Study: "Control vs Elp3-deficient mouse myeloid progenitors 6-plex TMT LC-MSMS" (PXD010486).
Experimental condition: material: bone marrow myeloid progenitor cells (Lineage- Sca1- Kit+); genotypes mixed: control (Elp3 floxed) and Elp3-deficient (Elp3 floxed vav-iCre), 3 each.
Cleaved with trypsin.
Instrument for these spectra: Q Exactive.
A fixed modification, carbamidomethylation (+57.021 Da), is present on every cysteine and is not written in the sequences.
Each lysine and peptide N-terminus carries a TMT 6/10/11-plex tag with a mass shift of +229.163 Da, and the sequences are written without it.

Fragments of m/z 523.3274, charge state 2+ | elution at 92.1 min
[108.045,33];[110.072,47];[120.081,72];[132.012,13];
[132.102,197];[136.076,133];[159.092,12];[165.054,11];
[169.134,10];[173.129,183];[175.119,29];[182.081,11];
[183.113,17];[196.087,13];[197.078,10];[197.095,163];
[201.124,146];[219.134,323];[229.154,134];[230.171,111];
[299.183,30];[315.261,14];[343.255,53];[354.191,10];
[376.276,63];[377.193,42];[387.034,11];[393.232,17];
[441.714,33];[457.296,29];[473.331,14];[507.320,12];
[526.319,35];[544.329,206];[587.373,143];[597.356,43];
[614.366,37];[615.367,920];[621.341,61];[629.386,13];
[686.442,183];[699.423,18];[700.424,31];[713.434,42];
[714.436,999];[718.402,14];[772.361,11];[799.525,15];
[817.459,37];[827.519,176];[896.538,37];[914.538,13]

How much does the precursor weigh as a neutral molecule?
A neutral mass of 1044.640 Da follows from (m/z − 1.00728) × 2.

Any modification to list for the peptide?
None to report.

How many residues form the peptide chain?
9 residues long.

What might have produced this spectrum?
#1 LGGSAVISL (very strong, 99%)

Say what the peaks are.
714.436: b6, 615.367: b5, 219.134: y2, 544.329: b4, 132.102: y1, 686.442: a6, 827.519: b7, 201.124: y2-H2O, 587.373: a5, 230.171: cleaved tag, 343.255: b1, 597.356: b5-H2O, 896.538: b8-H2O, 526.319: b4-H2O, 457.296: b3, 799.525: a7, 315.261: a1